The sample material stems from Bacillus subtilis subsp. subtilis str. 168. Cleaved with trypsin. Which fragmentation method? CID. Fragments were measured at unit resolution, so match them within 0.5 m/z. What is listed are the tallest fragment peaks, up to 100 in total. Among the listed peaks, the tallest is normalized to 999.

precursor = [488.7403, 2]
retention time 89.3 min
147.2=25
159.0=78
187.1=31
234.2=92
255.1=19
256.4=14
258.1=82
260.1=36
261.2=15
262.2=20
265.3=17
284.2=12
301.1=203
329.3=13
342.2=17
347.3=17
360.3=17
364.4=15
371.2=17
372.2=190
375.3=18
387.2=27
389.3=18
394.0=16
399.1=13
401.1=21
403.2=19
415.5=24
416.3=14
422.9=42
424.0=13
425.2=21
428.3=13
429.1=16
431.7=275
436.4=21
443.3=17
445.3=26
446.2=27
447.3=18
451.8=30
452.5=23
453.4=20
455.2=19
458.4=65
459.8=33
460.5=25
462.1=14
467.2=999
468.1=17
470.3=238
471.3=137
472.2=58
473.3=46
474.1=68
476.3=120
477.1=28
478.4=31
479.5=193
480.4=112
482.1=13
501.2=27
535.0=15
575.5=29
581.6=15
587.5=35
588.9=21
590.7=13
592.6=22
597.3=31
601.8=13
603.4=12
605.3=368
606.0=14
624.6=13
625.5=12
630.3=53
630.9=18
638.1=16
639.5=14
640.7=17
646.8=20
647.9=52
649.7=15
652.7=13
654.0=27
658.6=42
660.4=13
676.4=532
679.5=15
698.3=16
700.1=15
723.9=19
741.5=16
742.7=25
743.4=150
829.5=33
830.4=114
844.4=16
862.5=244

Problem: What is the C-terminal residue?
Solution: Lysine, i.e. K.

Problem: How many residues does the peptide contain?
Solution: 8 residues in total.

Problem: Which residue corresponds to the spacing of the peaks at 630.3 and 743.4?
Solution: Taking the difference yields 113.1, in agreement with leucine or isoleucine (L/I), residue mass 113.1.

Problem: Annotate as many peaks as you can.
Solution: 147.2 = y1 | 234.2 = y2 | 476.3 = y4 | 605.3 = y5 | 676.4 = y6 | 862.5 = y7 | 431.7 = y7++ | 301.1 = b2 | 372.2 = b3 | 501.2 = b4 | 630.3 = b5 | 743.4 = b6 | 830.4 = b7 | 479.5 = precursor-H2O++ | 159.0 = immonium W | 477.1 = y4 iso1

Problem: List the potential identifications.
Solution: [Carbamyl]-AWAEELSK 0.90